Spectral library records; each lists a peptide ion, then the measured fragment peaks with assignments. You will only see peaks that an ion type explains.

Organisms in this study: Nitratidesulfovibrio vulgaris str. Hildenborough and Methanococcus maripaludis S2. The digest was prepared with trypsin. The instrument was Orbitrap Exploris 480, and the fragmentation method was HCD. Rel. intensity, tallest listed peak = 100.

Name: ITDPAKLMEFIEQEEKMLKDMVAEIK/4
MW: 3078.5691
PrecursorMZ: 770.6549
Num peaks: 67
102.056 12 imm. E
104.053 7 imm. M
120.081 42 imm. F
129.103 62 y1-H2O
130.087 10 y1-NH3
147.113 25 y1
169.098 7 internal-PA
187.145 66 a2
197.129 12 b2-H2O
213.088 7 internal-DP
215.140 52 b2
217.083 7 internal-TD
240.100 6 internal-EQ-H2O
258.111 6 internal-EQ
260.198 49 y2
284.124 11 internal-DPA
297.193 22 internal-PAK
312.157 23 b3-H2O
330.167 15 b3
389.242 9 y3
410.278 14 internal-PAKL
412.221 10 internal-DPAK
460.278 20 y4
467.260 6 y8(2+)
500.260 7 b9(2+)
541.320 6 internal-PAKLM
573.799 8 b10(2+)
608.336 6 b6-H2O
626.355 9 b6
645.339 8 y16(3+)
653.368 14 y11(2+)
670.362 15 internal-PAKLME
690.387 15 y6
717.890 14 y12(2+)
739.443 10 b7
773.406 7 y13-H2O(2+)
782.416 18 y13(2+)
787.410 10 y7-H2O
805.417 32 y7
837.438 8 y14-H2O(2+)
837.931 22 y14-NH3(2+)
846.446 32 y14(2+)
861.457 13 y21(3+)
870.467 9 b8
885.131 6 y22(3+)
901.964 19 y15-H2O(2+)
902.462 24 y15-NH3(2+)
910.966 78 y15(2+)
917.483 92 y23(3+)
933.506 22 y8
955.828 42 y24(3+)
967.503 34 y16(2+)
989.510 42 y25(3+)
989.843 100 y25(3+)+i
999.522 33 b9
1017.508 8 b17(2+)
1041.049 22 y17(2+)
1041.544 34 y17(2+)+i
1046.590 18 y9
1105.567 22 y18(2+)
1146.590 38 b10
1171.084 30 y19(2+)
1177.641 16 y10
1227.629 32 y20(2+)
1259.678 8 b11
1291.686 8 y21(2+)
1305.715 6 y11
Match probability: 0.99

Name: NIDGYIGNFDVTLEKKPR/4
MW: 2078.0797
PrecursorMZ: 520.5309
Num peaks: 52
120.081 46 imm. F
136.076 65 imm. Y
143.118 23 internal-IG-CO
171.114 7 internal-IG
172.072 16 internal-GN
175.121 4 y1
183.113 13 internal-VT-H2O
187.109 6 internal-DV-CO
200.140 78 a2
201.123 4 internal-VT
215.104 4 internal-DV
228.135 24 b2
234.124 5 internal-NF-CO
235.108 4 internal-FD-CO
262.119 5 internal-NF
263.105 9 internal-FD
264.688 4 y4(2+)
272.173 30 y2
285.157 5 internal-IGN
286.142 4 internal-IDG
329.208 4 y5(2+)
336.121 23 internal-DGY
343.163 6 b3
383.158 4 b4-NH3
385.749 11 y6(2+)
400.188 20 b4
400.265 20 y3
434.169 7 internal-GNFD
436.274 44 y7(2+)
476.801 5 y8-H2O(2+)
485.808 52 y8(2+)
528.363 30 y4
534.317 4 y9-H2O(2+)
534.819 5 y9-H2O(2+)+i
535.251 33 a5
543.321 80 y9(2+)
563.247 38 b5
607.848 6 y10-H2O(2+)
616.856 55 y10(2+)
657.406 41 y5
665.363 13 y11-NH3(2+)
673.877 29 y11(2+)
676.330 4 b6
693.385 7 y12-H2O(2+)
693.875 66 y12-NH3(2+)
702.388 100 y12(2+)
750.420 14 y13-NH3(2+)
758.934 22 y13(2+)
770.489 29 y6
871.539 56 y7
970.609 19 y8
1085.644 15 y9
Match probability: 0.99

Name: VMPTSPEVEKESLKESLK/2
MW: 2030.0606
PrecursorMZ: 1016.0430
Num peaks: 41
129.102 3 y1-H2O
147.113 1 y1
171.113 1 internal-PT-CO
181.097 2 internal-PT-H2O
199.108 3 internal-PT
203.122 11 a2
231.116 5 b2
260.200 1 y2
268.130 10 internal-PTS-H2O
286.140 7 internal-PTS
347.229 6 y3
458.262 1 y4-H2O
476.272 4 y4
488.258 1 a5
498.240 3 b5-H2O
512.233 2 internal-PTSPE
516.249 3 b5
583.310 1 internal-PEVEK
604.369 3 y5
611.304 2 internal-PTSPEV
758.419 13 y13(2+)
792.931 3 y14-H2O(2+)
793.423 2 y14-NH3(2+)
801.933 10 y14(2+)
804.484 4 y7
843.449 2 y15-H2O(2+)
852.459 2 y15(2+)
891.983 10 y16-H2O(2+)
900.986 100 y16(2+)
933.527 3 y8
942.980 1 b17(2+)
943.480 1 b17(2+)+i
966.505 10 y17(2+)
1061.623 4 y9
1190.665 6 y10
1289.735 3 y11
1418.767 1 y12
1515.833 16 y13
1602.876 3 y14
1703.920 2 y15
1800.975 4 y16
Match probability: 0.99

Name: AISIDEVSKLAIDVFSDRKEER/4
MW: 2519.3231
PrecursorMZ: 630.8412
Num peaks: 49
102.055 2 imm. E
120.081 2 imm. F
157.134 67 a2
173.129 17 internal-IS-CO
175.119 4 y1
185.129 17 b2
201.124 7 internal-IS
216.136 2 internal-SK
229.119 1 internal-ID
244.166 3 a3
245.077 5 internal-DE
254.150 2 b3-H2O
272.159 3 b3
304.162 7 y2
316.150 6 internal-SID
344.146 2 internal-DEV
358.162 1 internal-IDE
359.206 4 y5(2+)
431.178 1 internal-DEVS
445.195 8 internal-SIDE
533.766 1 y8(2+)
569.313 1 y14(3+)
583.303 12 y9(2+)
598.325 2 y15(3+)
626.332 2 parent-H2O(4+)
626.590 1 parent-NH3(4+)
640.816 7 y10(2+)
674.360 6 y17(3+)
697.356 8 y11(2+)
712.704 22 y18(3+)
717.397 1 y5
732.878 14 y12(2+)
750.400 9 y19(3+)
779.411 100 y20(3+)
782.737 2 b21(3+)
789.420 16 y13(2+)
817.105 1 y21(3+)
853.471 8 y14(2+)
887.973 2 y15-H2O(2+)
888.476 3 y15-NH3(2+)
896.985 29 y15(2+)
938.007 1 y16-NH3(2+)
943.506 2 b9
946.517 9 y16(2+)
1002.533 1 y17-NH3(2+)
1011.042 4 y17(2+)
1059.545 2 y18-H2O(2+)
1068.560 16 y18(2+)
1165.597 1 y9
Match probability: 0.99

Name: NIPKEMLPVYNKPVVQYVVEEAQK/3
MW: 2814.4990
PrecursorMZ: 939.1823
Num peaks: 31
101.071 15 imm. Q
104.053 21 imm. M
129.103 70 y1-H2O
136.076 30 imm. Y
147.114 14 y1
200.140 100 a2
228.136 19 b2
355.199 13 internal-PKE
475.252 12 y4
486.241 13 internal-PKEM
599.326 75 internal-PKEML
602.337 19 internal-PVYNK
604.296 11 y5
694.882 17 y12(2+)
703.371 14 y6
758.924 11 y13(2+)
802.430 14 y7
863.471 82 y22(3+)
897.488 18 y15(2+)
933.495 25 parent-NH3(3+)
965.502 18 y8
995.543 72 y17(2+)
1022.565 10 b9
1052.080 16 y18(2+)
1093.546 19 y9
1117.590 10 y19(2+)
1182.135 27 y20(2+)
1185.627 10 b10
1192.631 17 y10
1294.711 62 y22(2+)
1388.748 84 y12
Match probability: 0.99

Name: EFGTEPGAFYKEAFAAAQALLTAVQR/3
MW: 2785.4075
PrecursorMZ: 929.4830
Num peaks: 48
101.071 8 imm. Q
102.055 6 a1
120.081 30 imm. F
175.120 16 y1
200.104 13 internal-AQ
219.114 6 internal-AF
226.120 8 internal-PGA
249.125 30 a2
259.110 21 b2-H2O
271.142 10 internal-AAQ
277.119 14 b2
286.153 6 y2-NH3
290.151 7 internal-AFA
303.179 16 y2
334.143 7 b3
342.180 7 internal-AAAQ
402.248 20 y3
417.178 38 b4-H2O
435.190 13 b4
473.285 40 y4
491.301 9 y9-H2O(2+)
546.222 36 b5-H2O
564.232 23 b5
574.333 94 y5
664.349 12 internal-PGAFYK
687.418 100 y6
771.335 7 b8-H2O
789.345 8 b8
800.503 93 y7
871.541 90 y8
982.573 10 y9-NH3
985.466 12 b19-NH3(2+)
993.975 5 b19(2+)
999.602 69 y9
1053.615 5 y10-NH3
1070.637 49 y10
1141.676 34 y11
1168.124 7 y22-NH3(2+)
1212.719 22 y12
1359.791 12 y13
1360.785 13 y13+i
1410.630 6 b13-NH3
1427.655 5 b13
1428.662 6 b13+i
1430.823 9 y14
1431.821 9 y14+i
1559.875 7 y15
1560.882 9 y15+i
Match probability: 0.99